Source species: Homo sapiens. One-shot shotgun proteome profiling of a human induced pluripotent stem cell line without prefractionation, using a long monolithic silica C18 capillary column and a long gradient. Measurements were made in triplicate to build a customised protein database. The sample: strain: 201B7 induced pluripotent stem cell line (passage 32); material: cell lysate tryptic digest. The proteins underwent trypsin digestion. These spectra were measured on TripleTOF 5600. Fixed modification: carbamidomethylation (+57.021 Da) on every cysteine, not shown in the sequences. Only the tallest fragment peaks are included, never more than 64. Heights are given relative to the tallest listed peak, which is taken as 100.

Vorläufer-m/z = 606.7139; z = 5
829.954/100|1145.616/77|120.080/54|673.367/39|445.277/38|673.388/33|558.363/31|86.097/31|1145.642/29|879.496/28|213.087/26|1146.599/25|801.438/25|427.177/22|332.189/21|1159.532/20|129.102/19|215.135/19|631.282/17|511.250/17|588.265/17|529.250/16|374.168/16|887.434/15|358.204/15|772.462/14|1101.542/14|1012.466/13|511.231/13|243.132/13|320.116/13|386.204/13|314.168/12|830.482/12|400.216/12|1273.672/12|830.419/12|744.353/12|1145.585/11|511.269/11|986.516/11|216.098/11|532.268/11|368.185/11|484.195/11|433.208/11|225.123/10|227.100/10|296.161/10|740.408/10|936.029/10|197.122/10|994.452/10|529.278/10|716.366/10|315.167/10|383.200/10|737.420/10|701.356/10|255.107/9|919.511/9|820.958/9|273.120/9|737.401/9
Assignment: ELASQPDVDGFLVGGASLKPEFVDIINAK
How sure: 0.99
Theoretical neutral mass: 3028.5757 Da; Error: -14.0 ppm; Backbone bonds with an ion: 15 of 28; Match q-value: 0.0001; Protein match: Triosephosphate isomerase (TPI1, P60174); Organism: Homo sapiens; Neutral mass: 3028.533 Da
Assignments:
332.189,y(3)
445.277,y(4)
558.363,y(5)
673.388,y(6)
772.462,y(7)
919.511,y(8)
1145.616,y(10)
737.420,y(13)^2
801.438,y(15)^2
829.954,y(16)^2
879.496,y(17)^2
936.029,y(18)^2
243.132,b(2)
314.168,b(3)
1012.466,b(10)
1159.532,b(11)
129.102,y(1)-H2O
315.167,y(3)-NH3
820.958,y(16)-H2O^2
225.123,b(2)-H2O
296.161,b(3)-H2O
511.250,b(5)-H2O
994.452,b(10)-H2O
215.135,a(2)
213.087,internal PD
216.098,internal SQ
227.100,internal PE
273.120,internal GGAS
374.168,internal PEF
400.216,internal LASQ
433.208,internal DGFL
588.265,internal PEFVD
86.097,Imm-L/I
120.080,Imm-F